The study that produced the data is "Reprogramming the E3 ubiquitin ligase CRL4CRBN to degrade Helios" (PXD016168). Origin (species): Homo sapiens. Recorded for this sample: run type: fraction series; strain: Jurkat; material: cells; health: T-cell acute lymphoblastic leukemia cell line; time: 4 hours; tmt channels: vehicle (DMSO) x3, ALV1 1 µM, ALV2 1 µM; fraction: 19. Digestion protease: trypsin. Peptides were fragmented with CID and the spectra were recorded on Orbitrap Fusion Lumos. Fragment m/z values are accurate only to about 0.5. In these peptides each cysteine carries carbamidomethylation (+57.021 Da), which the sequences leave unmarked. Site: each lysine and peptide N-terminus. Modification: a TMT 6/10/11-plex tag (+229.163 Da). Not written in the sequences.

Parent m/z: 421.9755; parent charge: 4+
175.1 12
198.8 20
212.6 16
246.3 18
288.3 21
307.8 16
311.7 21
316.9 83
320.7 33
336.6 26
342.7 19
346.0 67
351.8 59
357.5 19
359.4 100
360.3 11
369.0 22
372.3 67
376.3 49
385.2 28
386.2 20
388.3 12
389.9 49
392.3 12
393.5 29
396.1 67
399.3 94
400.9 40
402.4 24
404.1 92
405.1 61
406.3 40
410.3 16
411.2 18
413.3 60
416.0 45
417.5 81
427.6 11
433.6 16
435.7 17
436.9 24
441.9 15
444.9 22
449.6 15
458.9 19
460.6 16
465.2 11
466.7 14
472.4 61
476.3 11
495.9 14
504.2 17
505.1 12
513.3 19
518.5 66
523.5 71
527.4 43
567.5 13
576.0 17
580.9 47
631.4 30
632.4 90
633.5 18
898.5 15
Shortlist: {"GHTDYIHCLALR": "confident"}
Chemical formula: C71[13C]4H118N21[15N]O20S
Calculated monoisotopic mass: 1683.8718 Da
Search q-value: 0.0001
From protein: THO complex subunit 6 (THOC6, Q86W42)
Order not fixed by the main ion series: G1-H2
Ions assigned:
175.1 12 y1
198.8 20 ?
212.6 16 ?
246.3 18 ?
288.3 21 y2
307.8 16 ?
311.7 21 ?
316.9 83 y5++
320.7 33 b4++
336.6 26 ?
342.7 19 ?
346.0 67 ?
351.8 59 ?
357.5 19 ?
359.4 100 y3
360.3 11 y3 isotope
369.0 22 ?
372.3 67 ?
376.3 49 ?
385.2 28 y6++
386.2 20 ?
388.3 12 ?
389.9 49 ?
392.3 12 ?
393.5 29 ?
396.1 67 ?
399.3 94 ?
400.9 40 ?
402.4 24 b5++
404.1 92 ?
405.1 61 ?
406.3 40 ?
410.3 16 ?
411.2 18 ?
413.3 60 ?
416.0 45 ?
417.5 81 ?
427.6 11 ?
433.6 16 ?
435.7 17 ?
436.9 24 ?
441.9 15 y7++
444.9 22 ?
449.6 15 ?
458.9 19 b6++
460.6 16 ?
465.2 11 ?
466.7 14 ?
472.4 61 y4
476.3 11 ?
495.9 14 ?
504.2 17 ?
505.1 12 ?
513.3 19 ?
518.5 66 ?
523.5 71 y8++
527.4 43 b7++
567.5 13 ?
576.0 17 ?
580.9 47 y9++
631.4 30 y10++
632.4 90 y5
633.5 18 y5 isotope
898.5 15 ?